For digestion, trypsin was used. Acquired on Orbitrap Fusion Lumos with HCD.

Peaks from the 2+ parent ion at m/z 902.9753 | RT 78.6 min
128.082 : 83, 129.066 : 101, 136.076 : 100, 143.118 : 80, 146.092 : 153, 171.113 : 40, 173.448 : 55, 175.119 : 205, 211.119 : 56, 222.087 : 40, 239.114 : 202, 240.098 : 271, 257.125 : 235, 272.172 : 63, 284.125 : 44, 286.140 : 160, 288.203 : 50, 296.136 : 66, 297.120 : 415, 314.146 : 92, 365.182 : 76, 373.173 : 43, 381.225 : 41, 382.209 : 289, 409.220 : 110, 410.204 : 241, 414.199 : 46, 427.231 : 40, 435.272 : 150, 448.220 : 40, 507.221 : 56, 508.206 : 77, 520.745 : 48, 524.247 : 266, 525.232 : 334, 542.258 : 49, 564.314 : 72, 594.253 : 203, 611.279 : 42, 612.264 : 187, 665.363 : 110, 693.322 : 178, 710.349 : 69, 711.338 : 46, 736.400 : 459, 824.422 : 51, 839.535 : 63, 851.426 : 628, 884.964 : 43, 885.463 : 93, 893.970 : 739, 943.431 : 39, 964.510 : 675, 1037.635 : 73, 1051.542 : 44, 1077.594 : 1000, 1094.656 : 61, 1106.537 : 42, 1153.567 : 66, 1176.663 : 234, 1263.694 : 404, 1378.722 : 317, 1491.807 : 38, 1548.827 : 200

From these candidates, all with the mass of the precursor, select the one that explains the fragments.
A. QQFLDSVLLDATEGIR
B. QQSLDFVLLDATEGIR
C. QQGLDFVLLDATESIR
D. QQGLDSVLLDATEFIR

Choose D, QQGLDSVLLDATEFIR. Number of matched b and y ions: 4 for A, 4 for B, 10 for C and 18 for D.

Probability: 0.99
Assigned peaks: 175.119 -> y1, 288.203 -> y2, 435.272 -> y3, 564.314 -> y4, 665.363 -> y5, 736.400 -> y6, 851.426 -> y7, 964.510 -> y8, 1077.594 -> y9, 1176.663 -> y10, 1263.694 -> y11, 1378.722 -> y12, 1491.807 -> y13, 1548.827 -> y14, 257.125 -> b2, 314.146 -> b3, 427.231 -> b4, 542.258 -> b5, 239.114 -> b2-H2O, 240.098 -> b2-NH3, 296.136 -> b3-H2O, 297.120 -> b3-NH3, 409.220 -> b4-H2O, 410.204 -> b4-NH3, 524.247 -> b5-H2O, 525.232 -> b5-NH3, 611.279 -> b6-H2O, 612.264 -> b6-NH3, 710.349 -> b7-H2O, 711.338 -> b7-NH3, 824.422 -> b8-NH3, 1051.542 -> b10-H2O, 893.970 -> prec-H2O 2+, 143.118 -> GL-CO internal, 171.113 -> GL internal, 286.140 -> GLD internal, 373.173 -> GLDS internal, 414.199 -> QGLD internal